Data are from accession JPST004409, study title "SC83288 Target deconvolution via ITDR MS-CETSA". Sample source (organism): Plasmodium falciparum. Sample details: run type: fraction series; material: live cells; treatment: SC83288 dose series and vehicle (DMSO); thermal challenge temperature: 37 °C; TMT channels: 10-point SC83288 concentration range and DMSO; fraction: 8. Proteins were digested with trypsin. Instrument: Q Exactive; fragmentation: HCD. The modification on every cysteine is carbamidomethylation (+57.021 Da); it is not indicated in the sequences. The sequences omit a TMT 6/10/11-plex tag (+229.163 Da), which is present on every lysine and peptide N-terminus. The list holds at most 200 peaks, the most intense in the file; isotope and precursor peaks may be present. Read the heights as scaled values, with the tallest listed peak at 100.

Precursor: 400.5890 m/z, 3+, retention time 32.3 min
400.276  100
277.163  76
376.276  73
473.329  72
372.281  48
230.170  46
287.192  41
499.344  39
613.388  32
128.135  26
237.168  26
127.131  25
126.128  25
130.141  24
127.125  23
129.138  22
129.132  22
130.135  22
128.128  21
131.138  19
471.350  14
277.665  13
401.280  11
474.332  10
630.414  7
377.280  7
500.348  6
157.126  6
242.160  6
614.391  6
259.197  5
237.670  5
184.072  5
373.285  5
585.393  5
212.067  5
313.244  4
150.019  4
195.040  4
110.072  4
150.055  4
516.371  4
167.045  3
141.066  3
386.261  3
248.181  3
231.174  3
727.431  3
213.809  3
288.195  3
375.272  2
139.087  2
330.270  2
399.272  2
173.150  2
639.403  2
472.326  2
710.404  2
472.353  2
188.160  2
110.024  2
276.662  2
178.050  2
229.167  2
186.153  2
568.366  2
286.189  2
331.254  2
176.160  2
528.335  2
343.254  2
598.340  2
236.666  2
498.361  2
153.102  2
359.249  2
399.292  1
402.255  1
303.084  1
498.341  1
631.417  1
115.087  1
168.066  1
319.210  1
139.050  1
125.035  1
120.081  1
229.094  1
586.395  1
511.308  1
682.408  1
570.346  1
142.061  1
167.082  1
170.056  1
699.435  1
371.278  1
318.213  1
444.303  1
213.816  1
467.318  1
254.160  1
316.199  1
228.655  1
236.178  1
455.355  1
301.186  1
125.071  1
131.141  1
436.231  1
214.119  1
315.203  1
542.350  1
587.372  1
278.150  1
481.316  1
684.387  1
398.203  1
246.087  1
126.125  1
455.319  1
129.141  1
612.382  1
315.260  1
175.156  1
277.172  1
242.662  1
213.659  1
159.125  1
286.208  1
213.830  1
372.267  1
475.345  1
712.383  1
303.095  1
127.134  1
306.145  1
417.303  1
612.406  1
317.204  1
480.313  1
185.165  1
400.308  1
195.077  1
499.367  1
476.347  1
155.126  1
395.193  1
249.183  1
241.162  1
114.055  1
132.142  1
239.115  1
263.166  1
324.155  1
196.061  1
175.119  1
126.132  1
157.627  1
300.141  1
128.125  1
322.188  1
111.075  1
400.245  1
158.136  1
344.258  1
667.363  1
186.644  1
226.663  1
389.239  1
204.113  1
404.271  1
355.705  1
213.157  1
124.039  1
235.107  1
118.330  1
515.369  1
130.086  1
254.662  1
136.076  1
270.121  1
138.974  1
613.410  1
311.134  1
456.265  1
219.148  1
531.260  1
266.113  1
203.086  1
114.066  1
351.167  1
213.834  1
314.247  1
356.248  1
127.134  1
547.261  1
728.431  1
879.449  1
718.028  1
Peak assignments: 126.125 [reporter], 126.128 [reporter], 126.132 [reporter], 127.125 [reporter], 127.131 [reporter], 127.134 [reporter], 127.134 [reporter], 128.125 [reporter], 128.128 [reporter], 128.135 [reporter], 129.132 [reporter], 129.138 [reporter], 129.141 [reporter], 130.135 [reporter], 130.141 [reporter], 131.138 [reporter], 131.141 [reporter], 132.142 [reporter iso1], 214.119 [int VN], 228.655 [y2-NH3^2], 229.094 [int NN], 230.170 [whole tag], 231.174 [whole tag iso1], 237.168 [y2^2], 237.670 [y2^2 iso1], 259.197 [a1], 287.192 [b1], 288.195 [b1 iso1], 359.249 [y1-NH3], 372.281 [a2], 373.285 [a2 iso1], 376.276 [y1], 377.280 [y1 iso1], 455.319 [y2-H2O], 471.350 [a3], 472.353 [a3 iso1], 473.329 [y2], 474.332 [y2 iso1], 499.344 [b3], 500.348 [b3 iso1], 570.346 [y3-NH3], 585.393 [a4], 586.395 [a4 iso1], 587.372 [y3], 613.388 [b4], 614.391 [b4 iso1], 684.387 [y4-NH3], 699.435 [a5], 710.404 [b5-NH3], 727.431 [b5], 728.431 [b5 iso1]
Sequences that fit:
1. GLVNNPK, probable, 85%
Calculated mass: 1198.7440 Da | Mass error: +1.0 ppm | Explained intensity: 64% | Cleavages seen: 5 of 6 | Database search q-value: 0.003 | Protein: Serine hydroxymethyltransferase (SHMT, Q8I566) | Stretches of unproven order: L2-V3